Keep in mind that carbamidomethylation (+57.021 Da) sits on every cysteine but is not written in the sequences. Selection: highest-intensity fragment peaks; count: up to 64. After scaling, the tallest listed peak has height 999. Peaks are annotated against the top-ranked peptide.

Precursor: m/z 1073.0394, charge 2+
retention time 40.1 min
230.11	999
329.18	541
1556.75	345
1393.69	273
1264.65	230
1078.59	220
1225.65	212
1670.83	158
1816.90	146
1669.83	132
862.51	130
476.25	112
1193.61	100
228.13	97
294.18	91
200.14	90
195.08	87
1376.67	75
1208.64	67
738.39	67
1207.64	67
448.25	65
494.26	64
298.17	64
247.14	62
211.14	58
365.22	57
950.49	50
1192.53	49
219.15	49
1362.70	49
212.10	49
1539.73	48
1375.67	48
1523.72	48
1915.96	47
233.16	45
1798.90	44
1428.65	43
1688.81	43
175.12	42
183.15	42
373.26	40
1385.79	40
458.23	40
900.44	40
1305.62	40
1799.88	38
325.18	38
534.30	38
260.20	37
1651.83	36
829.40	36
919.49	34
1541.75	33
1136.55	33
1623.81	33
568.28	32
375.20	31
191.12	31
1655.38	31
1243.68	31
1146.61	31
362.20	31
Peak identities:
y_2: 294.18
y_3: 365.22
y_4: 494.26
y_7: 862.51
y_9: 1078.59
y_10: 1193.61
y_11: 1264.65
y_12: 1393.69
y_13: 1556.75
y_14: 1669.83
y_15: 1816.90
y_16: 1915.96
b_2: 230.11
b_3: 329.18
b_4: 476.25
b_14: 1651.83
y_12-H2O: 1375.67
y_12-NH3: 1376.67
y_13-NH3: 1539.73
y_15-H2O: 1798.90
y_15-NH3: 1799.88
y_15-NH3(2+): 900.44
b_2-H2O: 212.10
b_4-H2O: 458.23
a_4: 448.25
int(QV-CO): 200.14
int(VF-CO): 219.15
int(QV): 228.13
int(VF): 247.14
int(QVF): 375.20
y_14 iso1: 1670.83
Matches:
1. TQVFLYEADTDRLVEAFK, probability 99%
Modified residues: none | Calculated mass: 2144.0790 Da | Error: -6.9 ppm | Share of listed intensity explained: 73% | Backbone bonds with an ion: 12 of 17 | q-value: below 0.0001 | Protein match: Aconitase (Fjoh_1951, A5FII7) | Location: 126-143

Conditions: The origin of the sample is Flavobacterium johnsoniae UW101. Experimental condition: strain: UW101; material: soluble fraction; extract: SDS-PAGE gel bands, trypsin digest. The protein sample was treated with trypsin for digestion. Acquired on Orbitrap Fusion Lumos.